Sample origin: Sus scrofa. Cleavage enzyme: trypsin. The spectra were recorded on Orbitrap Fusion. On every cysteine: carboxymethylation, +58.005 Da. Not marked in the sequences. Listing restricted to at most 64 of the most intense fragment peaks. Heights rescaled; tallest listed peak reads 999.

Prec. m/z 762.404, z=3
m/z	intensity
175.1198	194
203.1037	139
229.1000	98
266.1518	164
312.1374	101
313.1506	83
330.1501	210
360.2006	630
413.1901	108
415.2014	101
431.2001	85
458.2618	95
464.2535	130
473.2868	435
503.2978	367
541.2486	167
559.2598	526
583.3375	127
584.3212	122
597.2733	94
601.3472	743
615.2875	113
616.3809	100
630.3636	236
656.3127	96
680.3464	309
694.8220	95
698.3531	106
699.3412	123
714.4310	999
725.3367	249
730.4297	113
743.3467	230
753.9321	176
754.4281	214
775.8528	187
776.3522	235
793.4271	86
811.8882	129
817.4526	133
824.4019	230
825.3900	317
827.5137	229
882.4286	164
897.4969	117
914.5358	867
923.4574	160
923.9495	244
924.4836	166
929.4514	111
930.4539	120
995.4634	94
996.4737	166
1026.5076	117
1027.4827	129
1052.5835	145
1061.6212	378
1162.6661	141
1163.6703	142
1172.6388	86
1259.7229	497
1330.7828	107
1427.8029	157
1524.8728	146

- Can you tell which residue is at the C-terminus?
  Arginine, written R.

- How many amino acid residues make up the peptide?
  It has 21 residues.

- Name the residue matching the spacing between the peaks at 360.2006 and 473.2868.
  The separation is 113.0862, consistent with leucine or isoleucine (L/I) at residue mass 113.0841.

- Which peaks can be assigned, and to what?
  175.1198 is y1, 360.2006 is y3, 473.2868 is y4, 601.3472 is y5, 714.4310 is y6, 827.5137 is y7, 914.5358 is y8, 1061.6212 is y9, 1162.6661 is y10, 1259.7229 is y11, 630.3636 is y11^2, 1427.8029 is y13, 1524.8728 is y14, 203.1037 is b2, 431.2001 is b4, 1026.5076 is b10, 584.3212 is y5-17, 753.9321 is y14-18^2, 754.4281 is y14-17^2, 413.1901 is b4-18, 615.2875 is b6-18, 743.3467 is b7-18, 229.1000 is int PM, 266.1518 is int PPA, 312.1374 is int TPM-18, 330.1501 is int TPM, 464.2535 is int PPAPT, 559.2598 is int PMTTQ, 656.3127 is int PMTTQP, 1163.6703 is y10 13C

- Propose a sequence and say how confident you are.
  TTPMTTQPPAPTFSLLQIGQR
Certainty: 99%

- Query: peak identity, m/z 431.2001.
  The peak at m/z 431.2001 is the ion b4, which here means the first 4 residues (TTPM), charge 1+.